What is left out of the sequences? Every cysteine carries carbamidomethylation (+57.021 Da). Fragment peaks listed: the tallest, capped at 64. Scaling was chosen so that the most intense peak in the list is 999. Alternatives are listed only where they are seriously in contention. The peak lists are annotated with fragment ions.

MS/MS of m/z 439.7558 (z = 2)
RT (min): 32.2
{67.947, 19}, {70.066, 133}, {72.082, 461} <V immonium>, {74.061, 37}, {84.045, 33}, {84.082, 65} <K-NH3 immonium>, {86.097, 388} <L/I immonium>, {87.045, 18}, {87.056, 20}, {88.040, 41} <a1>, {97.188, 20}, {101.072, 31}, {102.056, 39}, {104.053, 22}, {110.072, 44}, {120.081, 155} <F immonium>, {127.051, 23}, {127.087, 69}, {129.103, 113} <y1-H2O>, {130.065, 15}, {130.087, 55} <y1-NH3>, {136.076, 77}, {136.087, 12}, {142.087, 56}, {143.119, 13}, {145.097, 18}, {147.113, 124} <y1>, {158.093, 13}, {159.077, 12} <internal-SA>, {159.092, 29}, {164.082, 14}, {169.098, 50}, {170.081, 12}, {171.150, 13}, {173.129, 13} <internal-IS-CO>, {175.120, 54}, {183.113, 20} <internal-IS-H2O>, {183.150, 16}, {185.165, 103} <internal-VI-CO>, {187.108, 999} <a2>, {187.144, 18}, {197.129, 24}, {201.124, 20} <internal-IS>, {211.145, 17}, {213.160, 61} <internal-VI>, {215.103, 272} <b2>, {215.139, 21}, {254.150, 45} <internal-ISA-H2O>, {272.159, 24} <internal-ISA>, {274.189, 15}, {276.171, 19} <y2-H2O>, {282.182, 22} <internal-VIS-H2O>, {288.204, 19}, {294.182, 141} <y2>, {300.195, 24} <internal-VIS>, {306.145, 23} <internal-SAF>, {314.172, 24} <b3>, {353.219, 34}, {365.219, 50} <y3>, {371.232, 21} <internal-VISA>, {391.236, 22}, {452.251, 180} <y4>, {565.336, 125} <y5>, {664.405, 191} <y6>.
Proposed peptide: DVVISAFK [0.99]
PTMs: none
Theoretical neutral mass: 877.4909 Da
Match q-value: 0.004
Source protein: Myosin regulatory light chain (A0A9E7YWL6)
Protein positions: 132-139
Observed mass: 877.497 Da

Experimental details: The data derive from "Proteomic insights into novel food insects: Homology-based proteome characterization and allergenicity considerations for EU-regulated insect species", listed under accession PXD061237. Six edible insect species were profiled by nanoflow LC-MS/MS to build homology-based protein databases and detect allergens. The design compares species rather than treatments. Sample details: material: dried whole insect powder. Protein cleavage by trypsin. The peptides were measured on Q Exactive HF.